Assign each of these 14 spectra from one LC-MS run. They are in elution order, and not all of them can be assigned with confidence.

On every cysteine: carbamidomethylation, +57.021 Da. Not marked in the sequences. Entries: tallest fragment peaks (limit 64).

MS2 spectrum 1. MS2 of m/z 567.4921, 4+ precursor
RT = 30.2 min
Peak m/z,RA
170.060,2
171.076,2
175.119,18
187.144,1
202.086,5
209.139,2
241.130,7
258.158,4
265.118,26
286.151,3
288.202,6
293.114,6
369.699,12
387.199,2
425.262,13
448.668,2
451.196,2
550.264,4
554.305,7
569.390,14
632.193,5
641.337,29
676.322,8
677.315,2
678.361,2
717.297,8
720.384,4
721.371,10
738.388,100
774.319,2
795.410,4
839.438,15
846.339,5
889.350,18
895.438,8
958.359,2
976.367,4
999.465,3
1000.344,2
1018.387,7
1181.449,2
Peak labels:
175.119  y1 +R
288.202  y2 +L
425.262  y3 +H
554.305  y4 +E
641.337  y5 +S
738.388  y6 +P
369.699  y6++
839.438  y7 +T
999.465  y8 +C
293.114  b2 +YE
550.264  b4 +TR
1181.449  b10
720.384  y6-H2O
721.371  y6-NH3
265.118  a2
258.158  TR internal
387.199  ETR internal
451.196  PSEH internal
Possible peptides: {"YETRPSCDGDSCTPSEHLR": "very strong"}

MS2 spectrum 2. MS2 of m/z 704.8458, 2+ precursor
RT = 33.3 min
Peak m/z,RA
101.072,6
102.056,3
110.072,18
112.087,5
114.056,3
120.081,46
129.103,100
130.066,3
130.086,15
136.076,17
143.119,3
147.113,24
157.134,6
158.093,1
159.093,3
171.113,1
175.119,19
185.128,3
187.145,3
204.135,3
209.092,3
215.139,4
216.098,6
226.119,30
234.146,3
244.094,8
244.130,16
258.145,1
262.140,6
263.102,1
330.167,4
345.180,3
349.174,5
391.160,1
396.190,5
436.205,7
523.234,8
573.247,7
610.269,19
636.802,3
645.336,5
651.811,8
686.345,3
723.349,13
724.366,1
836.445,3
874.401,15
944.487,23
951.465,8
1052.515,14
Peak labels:
147.113  y1 +K
262.140  y2 +D
349.174  y3 +S
436.205  y4 +S
523.234  y5 +S
610.269  y6 +S
723.349  y7 +I
836.445  y8 +I
951.465  y9 +D
1052.515  y10 +T
114.056  b1 +[Acetyl]-A
573.247  b5
686.345  b6 +I
129.103  y1-H2O
130.086  y1-NH3
244.130  y2-H2O
330.167  TDI internal
345.180  DKT internal
Possible peptides: {"[Acetyl]-ADKTDIISSSSDK": "very strong"}

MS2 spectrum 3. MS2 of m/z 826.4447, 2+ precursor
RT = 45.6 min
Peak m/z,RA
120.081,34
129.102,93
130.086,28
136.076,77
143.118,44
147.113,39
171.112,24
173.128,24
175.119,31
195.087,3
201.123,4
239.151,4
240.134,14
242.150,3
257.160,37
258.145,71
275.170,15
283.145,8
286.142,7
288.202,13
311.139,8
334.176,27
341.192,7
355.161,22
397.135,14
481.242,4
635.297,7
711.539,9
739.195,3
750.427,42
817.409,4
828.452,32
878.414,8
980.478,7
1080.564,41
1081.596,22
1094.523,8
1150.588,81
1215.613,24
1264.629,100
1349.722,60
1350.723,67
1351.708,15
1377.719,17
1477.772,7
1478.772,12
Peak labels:
147.113  y1 +K
275.170  y2 +Q
171.112  b2 +AV
334.176  b3 +Y
481.242  b4 +F
750.427  b6 +IR
1150.588  b10
1264.629  b11 +N
1377.719  b12 +I
129.102  y1-H2O
130.086  y1-NH3
257.160  y2-H2O
258.145  y2-NH3
143.118  a2
1349.722  a12
242.150  IQ internal
283.145  YF-CO internal
311.139  YF internal
120.081  imm(F)
136.076  imm(Y)
1350.723  a12 13C
Possible peptides: {"AVYFIRPTSDNIQK": "very strong"}

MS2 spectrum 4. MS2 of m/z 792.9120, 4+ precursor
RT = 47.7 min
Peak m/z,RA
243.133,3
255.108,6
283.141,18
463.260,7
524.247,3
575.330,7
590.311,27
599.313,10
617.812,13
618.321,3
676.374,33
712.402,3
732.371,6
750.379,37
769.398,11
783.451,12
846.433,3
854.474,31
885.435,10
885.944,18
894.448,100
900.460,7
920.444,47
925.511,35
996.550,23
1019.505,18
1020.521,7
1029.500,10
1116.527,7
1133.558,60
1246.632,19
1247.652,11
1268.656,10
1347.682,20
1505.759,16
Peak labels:
575.330  y6
676.374  y7 +T
920.444  y9 +ED
1019.505  y10 +V
1133.558  y11 +N
1246.632  y12 +I
1347.682  y13 +T
1505.759  y15 +GT
894.448  y18++ +PGQ
712.402  b7
854.474  b9 +AA
925.511  b10 +A
463.260  b10++
996.550  b11 +A
599.313  b13++ +NS
1268.656  b14 +A
1116.527  y11-NH3
885.435  y18-H2O++
885.944  y18-NH3++
590.311  b13-H2O++
283.141  PGQ internal
Possible peptides: {"KALAAQEAAAANSAIPGQGTTINVEDTSGAGKR": "very strong"}

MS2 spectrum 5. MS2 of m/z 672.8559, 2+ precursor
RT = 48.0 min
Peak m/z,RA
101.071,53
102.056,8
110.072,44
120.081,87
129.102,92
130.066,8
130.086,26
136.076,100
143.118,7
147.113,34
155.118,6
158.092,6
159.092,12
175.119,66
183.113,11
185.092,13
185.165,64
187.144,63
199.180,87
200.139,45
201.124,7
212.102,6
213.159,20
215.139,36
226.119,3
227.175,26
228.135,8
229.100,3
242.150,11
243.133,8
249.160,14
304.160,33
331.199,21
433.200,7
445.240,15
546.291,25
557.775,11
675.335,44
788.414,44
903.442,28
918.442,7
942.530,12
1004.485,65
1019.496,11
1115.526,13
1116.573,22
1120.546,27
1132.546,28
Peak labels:
175.119  y1 +R
304.160  y2 +E
433.200  y3 +E
546.291  y4 +L
675.335  y5 +E
788.414  y6 +I
903.442  y7 +D
1004.485  y8 +T
1132.546  y9 +Q
213.159  b2 +VL
158.092  y1-NH3
1115.526  y9-NH3
557.775  y9-H2O++
185.165  a2
101.071  imm(Q)
102.056  imm(E)
Possible peptides: {"VLQTDIELEER": "weak", "VLQTDLELEER": "weak"}
Mass alone cannot separate the I and L versions.

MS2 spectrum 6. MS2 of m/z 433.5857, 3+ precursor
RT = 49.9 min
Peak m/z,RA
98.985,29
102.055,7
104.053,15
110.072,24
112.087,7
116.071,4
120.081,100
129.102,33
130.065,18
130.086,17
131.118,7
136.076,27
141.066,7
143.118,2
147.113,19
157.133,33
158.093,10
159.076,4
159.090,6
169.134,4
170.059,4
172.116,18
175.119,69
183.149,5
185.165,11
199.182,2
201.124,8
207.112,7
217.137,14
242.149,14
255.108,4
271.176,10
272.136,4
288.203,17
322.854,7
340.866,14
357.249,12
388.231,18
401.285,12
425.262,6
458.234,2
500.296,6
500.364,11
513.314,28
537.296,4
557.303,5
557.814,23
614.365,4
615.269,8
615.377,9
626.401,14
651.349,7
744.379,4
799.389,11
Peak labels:
175.119  y1 +R
288.203  y2 +L
401.285  y3 +I
500.364  y4 +V
615.377  y5 +D
500.296  y8++ +REV
557.814  y9++ +D
614.365  y10++ +I
799.389  b7
158.093  y1-NH3
271.176  y2-NH3
157.133  a2
102.055  imm(E)
112.087  imm(R-NH3)
Possible peptides: {"AIDREVDVILR": "very strong"}

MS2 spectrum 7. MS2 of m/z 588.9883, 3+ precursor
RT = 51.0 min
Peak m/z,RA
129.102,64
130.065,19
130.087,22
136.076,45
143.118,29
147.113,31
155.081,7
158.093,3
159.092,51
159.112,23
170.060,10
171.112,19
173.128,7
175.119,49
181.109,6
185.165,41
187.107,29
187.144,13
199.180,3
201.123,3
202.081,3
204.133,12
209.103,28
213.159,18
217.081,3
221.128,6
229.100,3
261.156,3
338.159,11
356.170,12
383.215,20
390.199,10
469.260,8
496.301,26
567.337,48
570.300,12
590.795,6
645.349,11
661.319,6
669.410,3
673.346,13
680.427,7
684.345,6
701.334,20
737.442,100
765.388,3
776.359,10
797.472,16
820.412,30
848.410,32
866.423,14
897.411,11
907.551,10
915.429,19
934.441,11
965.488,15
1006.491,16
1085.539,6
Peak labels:
175.119  y1 +R
383.215  y3 +AH
496.301  y4 +L
567.337  y5 +A
680.427  y6 +L
737.442  y7 +G
907.551  y9 +GI
209.103  b2 +HA
356.170  b3 +F
469.260  b4 +I
570.300  b5 +T
684.345  b7 +GG
915.429  b10 +SSG
1085.539  b12 +IG
158.093  y1-NH3
338.159  b3-H2O
897.411  b10-H2O
181.109  a2
202.081  GGS internal
Possible peptides: {"HAFITGGSSGIGLALAHR": "very strong"}

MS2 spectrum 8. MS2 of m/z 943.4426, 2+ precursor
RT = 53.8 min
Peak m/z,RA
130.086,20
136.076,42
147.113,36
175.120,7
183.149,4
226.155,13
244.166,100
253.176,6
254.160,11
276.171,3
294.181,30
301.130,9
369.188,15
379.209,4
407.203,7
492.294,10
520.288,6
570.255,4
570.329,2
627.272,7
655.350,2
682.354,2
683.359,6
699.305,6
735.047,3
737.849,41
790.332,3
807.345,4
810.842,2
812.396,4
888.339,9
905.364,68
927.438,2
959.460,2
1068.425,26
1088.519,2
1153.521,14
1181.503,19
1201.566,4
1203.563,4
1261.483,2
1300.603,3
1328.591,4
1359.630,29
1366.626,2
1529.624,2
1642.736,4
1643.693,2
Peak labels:
147.113  y1 +K
244.166  y2 +P
520.288  b5
683.359  b6 +Y
812.396  b7 +E
959.460  b8 +F
1201.566  b11 +GAN
1642.736  b14 +YYD
130.086  y1-NH3
226.155  y2-H2O
294.181  b3-H2O
183.149  a2
492.294  a5
301.130  HY internal
407.203  PTAH internal
136.076  imm(Y)
Possible peptides: {"IPTAHYEFGANYYDPK": "strong"}

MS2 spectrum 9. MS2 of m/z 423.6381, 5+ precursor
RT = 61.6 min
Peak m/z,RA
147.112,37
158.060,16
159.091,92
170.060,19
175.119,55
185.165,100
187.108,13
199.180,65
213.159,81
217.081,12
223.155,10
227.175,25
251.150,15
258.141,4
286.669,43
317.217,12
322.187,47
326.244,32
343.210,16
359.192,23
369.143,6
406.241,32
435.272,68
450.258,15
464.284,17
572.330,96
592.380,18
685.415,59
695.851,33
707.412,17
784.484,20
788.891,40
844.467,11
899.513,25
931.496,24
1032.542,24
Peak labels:
147.112  y1 +K
317.217  y3 +GI
464.284  y4 +F
592.380  y5 +K
707.412  y6 +D
844.467  y7 +H
931.496  y8 +S
1032.542  y9 +T
695.851  y12++ +DDK
788.891  y13++ +W
213.159  b2 +VL
326.244  b3 +L
185.165  a2
199.180  LL-CO internal
227.175  LL internal
159.091  imm(W)
Possible peptides: {"VLLLVWDDKTSHDKFGIK": "very strong"}

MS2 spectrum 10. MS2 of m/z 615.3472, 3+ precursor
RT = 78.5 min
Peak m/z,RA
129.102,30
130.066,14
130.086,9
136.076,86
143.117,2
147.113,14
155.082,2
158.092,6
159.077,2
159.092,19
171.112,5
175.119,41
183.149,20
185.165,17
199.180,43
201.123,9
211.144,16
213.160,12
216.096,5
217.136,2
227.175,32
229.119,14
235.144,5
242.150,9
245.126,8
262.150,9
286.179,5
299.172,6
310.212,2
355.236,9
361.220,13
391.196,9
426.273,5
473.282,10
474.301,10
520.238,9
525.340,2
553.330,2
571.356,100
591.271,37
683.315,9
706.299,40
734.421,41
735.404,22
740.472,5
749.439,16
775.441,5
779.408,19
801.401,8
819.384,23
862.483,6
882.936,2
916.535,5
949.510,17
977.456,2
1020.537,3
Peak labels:
175.119  y1 +R
262.150  y2 +S
361.220  y3 +V
474.301  y4 +L
571.356  y5 +P
286.179  y5++
734.421  y6 +Y
862.483  y7 +Q
949.510  y8 +S
1020.537  y9 +A
227.175  b2 +LL
355.236  b3 +Q
426.273  b4 +A
525.340  b5 +V
158.092  y1-NH3
245.126  y2-NH3
199.180  a2
143.117  AV-CO internal
159.077  AS internal
171.112  AV internal
183.149  PL-CO internal
185.165  VL-CO internal
201.123  LD-CO internal
211.144  PL internal
213.160  VL internal
216.096  SQ internal
229.119  LD internal
242.150  LQ internal
299.172  QAV internal
310.212  PLV internal
136.076  imm(Y)
Possible peptides: {"LLQAVLDAASQYPLVSR": "very strong"}
Probable co-eluting peptide: ILLLDEATSALDAESER (3+), giving y3 391.196, y4 520.238, y5 591.271, y6 706.299, y7 819.384, y9 977.456

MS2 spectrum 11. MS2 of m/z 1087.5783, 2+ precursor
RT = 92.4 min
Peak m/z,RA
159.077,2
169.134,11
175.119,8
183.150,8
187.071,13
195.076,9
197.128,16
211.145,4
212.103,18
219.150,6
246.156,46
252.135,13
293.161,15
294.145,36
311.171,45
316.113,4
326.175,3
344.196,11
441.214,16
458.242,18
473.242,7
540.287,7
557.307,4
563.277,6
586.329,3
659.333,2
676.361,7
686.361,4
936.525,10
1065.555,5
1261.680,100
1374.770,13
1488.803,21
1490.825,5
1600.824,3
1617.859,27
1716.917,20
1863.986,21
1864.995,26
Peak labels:
175.119  y1 +R
246.156  y2 +A
563.277  y5 +TTD
676.361  y6 +L
936.525  y8 +FI
1065.555  y9 +E
1261.680  y11 +PV
1374.770  y12 +L
1488.803  y13 +N
1617.859  y14 +E
1716.917  y15 +V
1863.986  y16 +F
212.103  b2 +NP
311.171  b3 +V
458.242  b4 +F
557.307  b5 +V
686.361  b6 +E
659.333  y6-NH3
1600.824  y14-NH3
195.076  b2-NH3
293.161  b3-H2O
294.145  b3-NH3
441.214  b4-NH3
540.287  b5-NH3
159.077  DA-CO internal
169.134  PV-CO internal
183.150  LP-CO internal
187.071  DA internal
197.128  PV internal
211.145  LP internal
344.196  PVF internal
473.242  PVEF internal
1864.995  y16 13C
Possible peptides: {"NPVFVENLPVEFILTTDAR": "very strong"}

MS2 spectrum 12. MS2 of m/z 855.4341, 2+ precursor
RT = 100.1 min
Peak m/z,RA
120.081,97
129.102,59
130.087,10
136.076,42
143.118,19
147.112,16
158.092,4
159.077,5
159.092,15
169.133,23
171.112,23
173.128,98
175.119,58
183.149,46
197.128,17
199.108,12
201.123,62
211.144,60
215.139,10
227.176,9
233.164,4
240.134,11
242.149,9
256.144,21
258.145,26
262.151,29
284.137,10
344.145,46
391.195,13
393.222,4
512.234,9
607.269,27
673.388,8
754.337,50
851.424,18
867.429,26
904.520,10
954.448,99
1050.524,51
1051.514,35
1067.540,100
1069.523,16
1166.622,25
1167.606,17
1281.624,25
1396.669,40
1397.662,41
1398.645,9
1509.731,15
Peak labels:
175.119  y1 +R
262.151  y2 +S
391.195  y3 +E
607.269  y5 +SE
754.337  y6 +F
867.429  y7 +L
954.448  y8 +S
1067.540  y9 +L
1166.622  y10 +V
1281.624  y11 +D
1396.669  y12 +D
1509.731  y13 +L
201.123  b2 +SI
158.092  y1-NH3
1050.524  y9-NH3
173.128  a2
227.176  IL internal
344.145  LDD internal
120.081  imm(F)
1397.662  y12 13C
Possible peptides: {"SILDDVLSLFSEESR": "very strong"}

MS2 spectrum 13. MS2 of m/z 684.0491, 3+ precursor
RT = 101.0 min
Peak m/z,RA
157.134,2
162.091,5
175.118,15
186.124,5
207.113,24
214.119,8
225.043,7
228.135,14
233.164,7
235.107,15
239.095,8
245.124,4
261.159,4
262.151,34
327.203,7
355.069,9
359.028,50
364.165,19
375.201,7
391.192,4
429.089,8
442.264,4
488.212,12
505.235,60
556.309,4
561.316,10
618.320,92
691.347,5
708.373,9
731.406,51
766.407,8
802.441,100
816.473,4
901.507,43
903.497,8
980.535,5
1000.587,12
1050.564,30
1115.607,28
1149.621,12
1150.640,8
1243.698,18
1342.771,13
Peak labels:
175.118  y1 +R
262.151  y2 +S
391.192  y3 +E
505.235  y4 +N
618.320  y5 +L
731.406  y6 +I
802.441  y7 +A
901.507  y8 +V
1000.587  y9 +V
1115.607  y10 +D
1243.698  y11 +K
1342.771  y12 +V
235.107  b2 +FS
708.373  b6
1050.564  b9 +VKD
1149.621  b10 +V
245.124  y2-NH3
488.212  y4-NH3
364.165  b3-H2O
691.347  b6-NH3
207.113  a2
186.124  NV-CO internal
214.119  NV internal
228.135  LN internal
233.164  FL-CO internal
261.159  FL internal
327.203  LNV internal
375.201  FLN internal
442.264  VVKD internal
Possible peptides: {"FSFLNVVKDVVAILNESR": "very strong"}

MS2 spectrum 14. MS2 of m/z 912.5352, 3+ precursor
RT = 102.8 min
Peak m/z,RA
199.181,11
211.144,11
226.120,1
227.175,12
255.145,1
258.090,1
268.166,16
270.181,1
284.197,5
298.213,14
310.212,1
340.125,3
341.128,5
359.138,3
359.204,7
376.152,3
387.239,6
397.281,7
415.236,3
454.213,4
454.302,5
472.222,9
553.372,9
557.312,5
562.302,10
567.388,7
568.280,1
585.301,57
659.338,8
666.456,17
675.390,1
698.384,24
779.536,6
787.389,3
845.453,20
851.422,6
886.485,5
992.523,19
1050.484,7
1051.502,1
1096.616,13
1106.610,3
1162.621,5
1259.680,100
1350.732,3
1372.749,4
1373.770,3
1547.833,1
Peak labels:
359.204  y3 +SPR
585.301  y5 +PE
698.384  y6 +I
845.453  y7 +F
992.523  y8 +F
1162.621  y10 +GL
1259.680  y11 +P
1372.749  y12 +I
227.175  b2 +IL
298.213  b3 +A
397.281  b4 +V
567.388  b6 +LG
666.456  b7 +V
779.536  b8 +L
255.145  y2-NH3
568.280  y5-NH3
199.181  a2
211.144  LP internal
258.090  PC internal
268.166  IPG internal
270.181  VLG internal
284.197  LAV internal
310.212  VLP internal
341.128  PCT-H2O internal
359.138  PCT internal
415.236  PGLF internal
472.222  LPCT internal
562.302  PGLFF internal
675.390  PGLFFI internal
Possible peptides: {"ILAVLGVLPCTLLIPGLFFIPESPR": "very strong"}

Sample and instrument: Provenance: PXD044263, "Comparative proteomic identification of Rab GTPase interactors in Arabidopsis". Source organism: Arabidopsis thaliana. The study sought candidate interactors of post-Golgi Rab GTPases in Arabidopsis roots. GFP-tagged RAB-A5c, RAB-A2a and RAB-G3f were pulled down with anti-GFP beads from crosslinked microsomes, with untagged wild-type Col-0 plants as control, about three replicates per line. Interactor lists were ranked by comparing the proteomes. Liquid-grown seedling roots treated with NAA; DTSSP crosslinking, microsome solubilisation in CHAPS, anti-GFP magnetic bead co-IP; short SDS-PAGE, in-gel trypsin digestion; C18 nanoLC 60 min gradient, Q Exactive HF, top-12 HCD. Sample details: strain: Col-0; material: roots; treatment: naphthyl acetic acid; dose: 5 µM; time: 3 days after treatment (17 days growth); medium: 0.3x Murashige and Skoog, 1% sucrose, liquid; extract: anti-GFP co-immunoprecipitation of crosslinked microsomes. The peptides come from proteins digested with trypsin.